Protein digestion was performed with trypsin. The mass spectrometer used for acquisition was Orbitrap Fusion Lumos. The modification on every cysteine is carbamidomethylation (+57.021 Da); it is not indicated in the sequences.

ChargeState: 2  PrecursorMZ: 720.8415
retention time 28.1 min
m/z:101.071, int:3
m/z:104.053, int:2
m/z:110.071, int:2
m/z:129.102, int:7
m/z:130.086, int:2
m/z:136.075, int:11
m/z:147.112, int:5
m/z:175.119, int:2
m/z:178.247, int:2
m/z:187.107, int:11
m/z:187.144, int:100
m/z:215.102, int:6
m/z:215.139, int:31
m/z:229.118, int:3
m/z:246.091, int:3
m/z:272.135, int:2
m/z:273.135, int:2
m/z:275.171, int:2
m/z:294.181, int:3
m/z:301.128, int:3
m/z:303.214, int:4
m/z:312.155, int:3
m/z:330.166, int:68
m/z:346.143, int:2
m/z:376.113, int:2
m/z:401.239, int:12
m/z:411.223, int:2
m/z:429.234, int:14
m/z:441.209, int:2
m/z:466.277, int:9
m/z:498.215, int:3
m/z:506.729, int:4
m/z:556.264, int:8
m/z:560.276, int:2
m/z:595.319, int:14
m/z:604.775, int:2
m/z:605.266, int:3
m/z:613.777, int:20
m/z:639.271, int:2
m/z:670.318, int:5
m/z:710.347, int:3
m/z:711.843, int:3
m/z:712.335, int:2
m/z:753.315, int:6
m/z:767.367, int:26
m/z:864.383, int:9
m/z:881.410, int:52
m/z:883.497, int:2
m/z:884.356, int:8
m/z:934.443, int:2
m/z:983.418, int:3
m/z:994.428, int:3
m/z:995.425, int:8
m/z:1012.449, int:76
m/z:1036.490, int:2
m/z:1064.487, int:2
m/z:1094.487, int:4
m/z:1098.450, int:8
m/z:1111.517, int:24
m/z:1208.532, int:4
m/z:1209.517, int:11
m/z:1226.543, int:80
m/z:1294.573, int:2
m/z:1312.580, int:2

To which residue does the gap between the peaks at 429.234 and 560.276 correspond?
Taking the difference yields 131.042, in agreement with methionine (M), residue mass 131.040.

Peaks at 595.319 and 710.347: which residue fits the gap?
The separation is 115.028, consistent with aspartate (D) at residue mass 115.027.

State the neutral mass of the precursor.
Result 1439.668 Da; calc: (m/z − 1.00728) × 2.

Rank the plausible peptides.
TIDVMNGDEYRK, confident

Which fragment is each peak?
104.05 -> imm. M; 129.10 -> y1-18; 130.09 -> y1-17; 136.08 -> imm. Y; 147.11 -> y1; 187.11 -> internal-DV-28; 187.14 -> a2; 215.10 -> internal-DV; 215.14 -> b2; 229.12 -> internal-ID; 246.09 -> internal-MN; 303.21 -> y2; 312.16 -> b3-18; 330.17 -> b3; 346.14 -> internal-DVM; 401.24 -> a4; 411.22 -> b4-18; 429.23 -> b4; 441.21 -> y7^2; 466.28 -> y3; 498.22 -> y8-17^2; 506.73 -> y8^2; 556.26 -> y9^2; 560.28 -> b5; 595.32 -> y4; 604.78 -> y10-18^2; 605.27 -> y10-17^2; 613.78 -> y10^2; 639.27 -> b11-17^2; 670.32 -> y11^2; 710.35 -> y5; 711.84 -> p-18^2; 712.34 -> p-17^2; 767.37 -> y6; 864.38 -> y7-17; 881.41 -> y7; 995.43 -> y8-17; 1012.45 -> y8; 1094.49 -> y9-17; 1111.52 -> y9; 1208.53 -> y10-18; 1209.52 -> y10-17; 1226.54 -> y10; 1294.57 -> b11

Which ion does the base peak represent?
What appears at m/z 187.144 is a2, namely the first 2 residues (TI), charge 1+, minus CO.

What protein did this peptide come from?
SusC/RagA family protein (CTM58_09530, A0A2M8TWG0), residues 263 to 274 (not unique: other genes encoding it, 12).